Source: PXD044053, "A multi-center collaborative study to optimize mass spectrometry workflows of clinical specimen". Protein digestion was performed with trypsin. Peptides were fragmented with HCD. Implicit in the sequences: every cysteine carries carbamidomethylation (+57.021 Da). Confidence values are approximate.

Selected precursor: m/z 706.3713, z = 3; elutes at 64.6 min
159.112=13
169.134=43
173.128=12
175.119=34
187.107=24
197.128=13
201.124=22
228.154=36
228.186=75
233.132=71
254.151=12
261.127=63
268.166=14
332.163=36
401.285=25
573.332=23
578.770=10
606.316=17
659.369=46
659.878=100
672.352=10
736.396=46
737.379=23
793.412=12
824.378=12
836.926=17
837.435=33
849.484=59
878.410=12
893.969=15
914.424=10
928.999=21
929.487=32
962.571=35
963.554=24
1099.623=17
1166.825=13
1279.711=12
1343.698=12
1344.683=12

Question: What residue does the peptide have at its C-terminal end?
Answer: Arginine, R.

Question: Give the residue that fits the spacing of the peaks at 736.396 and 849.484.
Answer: That is a gap of 113.088, so it matches leucine or isoleucine (L/I) (residue mass 113.084).

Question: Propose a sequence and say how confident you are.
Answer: M(ox)LALSLEDEHLLYGDIIR 0.99

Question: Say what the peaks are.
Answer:
m/z 173.128: internal-LS-CO
m/z 175.119: y1
m/z 197.128: b2-CH4SO
m/z 201.124: internal-LS
m/z 233.132: a2
m/z 261.127: b2
m/z 268.166: b3-CH4SO
m/z 332.163: b3
m/z 401.285: y3
m/z 573.332: y5
m/z 606.316: y10-NH3^2+
m/z 672.352: y11^2+
m/z 736.396: y6
m/z 793.412: y13^2+
m/z 836.926: y14^2+
m/z 837.435: y14^2+ 13C
m/z 849.484: y7
m/z 928.999: y16^2+
m/z 962.571: y8
m/z 1099.623: y9
m/z 1343.698: y11

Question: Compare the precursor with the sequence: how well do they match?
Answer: Theoretical m/z 706.3698; mass error +2.2 ppm.